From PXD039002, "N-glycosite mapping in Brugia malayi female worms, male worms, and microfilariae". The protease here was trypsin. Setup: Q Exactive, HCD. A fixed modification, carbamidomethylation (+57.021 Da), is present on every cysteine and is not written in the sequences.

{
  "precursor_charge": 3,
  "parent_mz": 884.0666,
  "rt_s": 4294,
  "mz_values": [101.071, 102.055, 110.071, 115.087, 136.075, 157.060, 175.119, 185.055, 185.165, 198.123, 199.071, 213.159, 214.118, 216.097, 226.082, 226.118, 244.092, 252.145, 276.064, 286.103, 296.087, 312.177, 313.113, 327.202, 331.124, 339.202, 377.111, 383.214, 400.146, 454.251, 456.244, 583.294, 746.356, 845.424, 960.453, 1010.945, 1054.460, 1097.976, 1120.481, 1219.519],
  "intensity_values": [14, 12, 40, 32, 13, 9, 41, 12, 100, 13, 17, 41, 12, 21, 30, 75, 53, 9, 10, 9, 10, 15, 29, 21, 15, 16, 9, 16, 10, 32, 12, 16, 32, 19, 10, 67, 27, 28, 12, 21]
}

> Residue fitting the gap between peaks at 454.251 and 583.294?
A difference of 129.043 is observed; it matches glutamate (E), residue mass 129.043.

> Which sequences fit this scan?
{"LVNESSPQLNSEMTCDVYEAAHR": 0.99}

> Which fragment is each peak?
imm Q = 101.071 | imm E = 102.055 | imm H = 110.071 | imm Y = 136.075 | y1 = 175.119 | a2 = 185.165 | int. PQ-CO = 198.123 | b2 = 213.159 | int. VN = 214.118 | int. NE-CO = 216.097 | int. NE-H2O = 226.082 | int. PQ = 226.118 | int. NE = 244.092 | int. CD = 276.064 | y2 = 312.177 | int. NES-H2O = 313.113 | b3 = 327.202 | int. NES = 331.124 | int. PQL = 339.202 | int. TCD = 377.111 | y3 = 383.214 | y4 = 454.251 | b4 = 456.244 | y5 = 583.294 | y6 = 746.356 | y7 = 845.424 | y8 = 960.453 | y17 2+ = 1010.945 | y18 2+ = 1054.460 | y19 2+ = 1097.976 | y9 = 1120.481 | y21 2+ = 1219.519

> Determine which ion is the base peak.
m/z 185.165 is identified as a2, representing the first 2 residues (LV), charge 1+, minus CO.